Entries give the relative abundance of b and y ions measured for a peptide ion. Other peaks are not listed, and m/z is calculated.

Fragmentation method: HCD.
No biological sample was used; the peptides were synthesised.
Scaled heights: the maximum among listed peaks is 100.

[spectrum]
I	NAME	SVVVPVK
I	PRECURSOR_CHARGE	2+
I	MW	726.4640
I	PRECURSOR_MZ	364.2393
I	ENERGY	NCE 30
m/z,I(rel),Annotation
147.113,20.0,y1
187.108,23.0,b2
246.181,6.0,y2
286.176,3.0,b3
343.234,100.0,y3
442.302,14.0,y4
541.371,25.0,y5

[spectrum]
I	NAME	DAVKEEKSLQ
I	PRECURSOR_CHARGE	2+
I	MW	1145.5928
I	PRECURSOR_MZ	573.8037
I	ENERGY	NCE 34
m/z,I(rel),Annotation
147.076,100.0,y1
187.071,56.0,b2
260.160,22.0,y2
286.140,16.0,b3
347.193,4.0,y3
400.711,1.0,b7++
414.235,4.0,b4
431.237,56.0,y7++
444.227,8.0,b8++
475.287,15.0,y4
480.772,28.0,y8++
500.769,8.0,b9++
516.290,21.0,y9++
543.277,17.0,b5
604.330,21.0,y5
672.320,19.0,b6
733.373,53.0,y6
800.415,11.0,b7
861.468,67.0,y7
887.447,11.0,b8
960.536,6.0,y8
1000.531,13.0,b9

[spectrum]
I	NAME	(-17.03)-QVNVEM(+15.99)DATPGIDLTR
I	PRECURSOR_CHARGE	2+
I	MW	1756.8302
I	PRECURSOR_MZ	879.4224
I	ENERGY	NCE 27
m/z,I(rel),Annotation
175.119,4.0,y1
211.108,2.0,b2
276.167,4.0,y2
325.151,23.0,b3
389.251,7.0,y3
424.219,21.0,b4
504.278,15.0,y4
553.262,14.0,b5
667.816,2.0,y12++
674.383,3.0,y6
700.297,5.0,b6
771.436,100.0,y7
815.324,9.0,b7
872.484,22.0,y8
886.361,5.0,b8
943.521,10.0,y9
987.409,8.0,b9
1058.548,13.0,y10
1205.583,13.0,y11
1334.626,12.0,y12

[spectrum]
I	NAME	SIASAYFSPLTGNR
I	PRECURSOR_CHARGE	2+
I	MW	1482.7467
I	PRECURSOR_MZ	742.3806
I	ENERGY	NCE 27
m/z,I(rel),Annotation
175.119,3.0,y1
201.123,46.0,b2
272.160,25.0,b3
289.162,1.0,y2
346.183,9.0,y3
359.193,10.0,b4
430.230,9.0,b5
447.231,9.0,y4
527.769,3.0,y9++
560.315,2.0,y5
593.293,5.0,b6
642.323,2.0,y12++
657.368,67.0,y6
740.361,2.0,b7
744.400,87.0,y7
827.393,2.0,b8
891.468,100.0,y8
1037.530,2.0,b10
1054.532,87.0,y9
1125.569,29.0,y10
1212.601,29.0,y11
1283.638,26.0,y12

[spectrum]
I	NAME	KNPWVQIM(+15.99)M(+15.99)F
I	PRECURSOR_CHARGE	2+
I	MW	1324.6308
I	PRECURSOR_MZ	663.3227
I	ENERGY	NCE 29
m/z,I(rel),Annotation
166.086,30.0,y1
243.145,41.7,b2
313.122,90.0,y2
340.198,3.3,b3
377.206,6.7,b6++
433.748,11.7,b7++
460.157,100.0,y3
507.266,35.0,b8++
526.277,25.0,b4
573.241,25.0,y4
580.783,18.3,b9++
625.346,70.0,b5
701.300,33.3,y5
753.404,35.0,b6
800.368,16.7,y6
866.488,48.3,b7
986.447,3.3,y7
1013.524,43.3,b8
1083.500,36.7,y8
1160.559,5.0,b9

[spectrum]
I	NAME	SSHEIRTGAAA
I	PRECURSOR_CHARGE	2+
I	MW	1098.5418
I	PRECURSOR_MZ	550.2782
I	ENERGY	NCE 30
m/z,I(rel),Annotation
161.092,7.0,y2
175.071,2.0,b2
312.130,15.0,b3
390.198,1.0,y5
434.717,5.0,b8++
441.173,14.0,b4
463.246,100.0,y9++
470.236,24.0,b9++
505.754,28.0,b10++
506.762,14.0,y10++
546.299,12.0,y6
554.257,4.0,b5
659.383,28.0,y7
710.358,3.0,b6
788.426,41.0,y8
811.406,1.0,b7
868.427,1.0,b8
925.485,7.0,y9
939.464,5.0,b9
1010.501,1.0,b10

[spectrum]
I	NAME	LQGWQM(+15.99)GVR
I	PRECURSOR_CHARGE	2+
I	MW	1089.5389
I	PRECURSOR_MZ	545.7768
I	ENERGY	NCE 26
m/z,I(rel),Annotation
175.119,4.0,y1
242.150,38.0,b2
299.171,6.0,b3
331.209,5.0,y3
396.695,1.0,y6++
425.205,2.0,y7++
478.244,7.0,y4
485.251,2.0,b4
489.235,15.0,y8++
606.303,13.0,y5
792.382,7.0,y6
849.404,100.0,y7
977.462,3.0,y8

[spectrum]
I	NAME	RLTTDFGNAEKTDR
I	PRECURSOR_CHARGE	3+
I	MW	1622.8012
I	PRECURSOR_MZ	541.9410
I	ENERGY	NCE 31
m/z,I(rel),Annotation
175.119,37.0,y1
324.669,5.0,y5++
360.188,25.0,y6++
391.194,39.0,y3
396.206,10.0,b7++
417.209,10.0,y7++
445.720,15.0,y8++
488.746,13.0,b9++
519.254,52.0,y9++
587.315,100.0,b5
648.331,43.0,y5
719.368,26.0,y6
725.352,13.0,b13++
734.383,25.0,b6
791.405,40.0,b7
833.411,14.0,y7
890.433,10.0,y8
905.448,26.0,b8
976.485,8.0,b9
1105.527,9.0,b10

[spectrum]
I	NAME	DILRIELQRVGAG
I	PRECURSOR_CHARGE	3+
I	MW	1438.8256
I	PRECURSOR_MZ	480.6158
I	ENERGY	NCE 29
m/z,I(rel),Annotation
147.076,2.0,y2
229.118,7.0,b2
459.267,4.0,y5
498.303,2.0,b4
549.823,10.0,y10++
569.341,3.0,b9++
587.326,7.0,y6
606.365,100.0,y11++
647.385,4.0,b11++
682.904,3.0,b12++
700.410,6.0,y7
740.430,5.0,b6
942.537,1.0,y9

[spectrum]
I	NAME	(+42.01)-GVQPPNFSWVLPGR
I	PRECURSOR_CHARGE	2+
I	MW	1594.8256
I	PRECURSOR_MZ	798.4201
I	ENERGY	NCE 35
m/z,I(rel),Annotation
175.119,12.0,y1
199.108,25.0,b2
232.140,3.0,y2
327.166,7.0,b3
329.193,65.0,y3
424.219,2.0,b4
442.277,23.0,y4
541.346,14.0,y5
586.814,11.0,y10++
635.341,100.0,y11++
727.425,12.0,y6
782.383,2.0,b7
814.457,19.0,y7
961.525,11.0,y8
1075.568,10.0,y9
1172.621,30.0,y10
1269.674,67.0,y11

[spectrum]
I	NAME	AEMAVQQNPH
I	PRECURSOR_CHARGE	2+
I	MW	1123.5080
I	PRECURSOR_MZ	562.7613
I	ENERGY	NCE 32
m/z,I(rel),Annotation
156.077,30.0,y1
201.087,100.0,b2
253.130,66.0,y2
332.127,70.0,b3
367.172,30.0,y3
403.165,23.0,b4
495.231,22.0,y4
623.290,23.0,y5
722.358,70.0,y6
793.395,58.0,y7
924.436,25.0,y8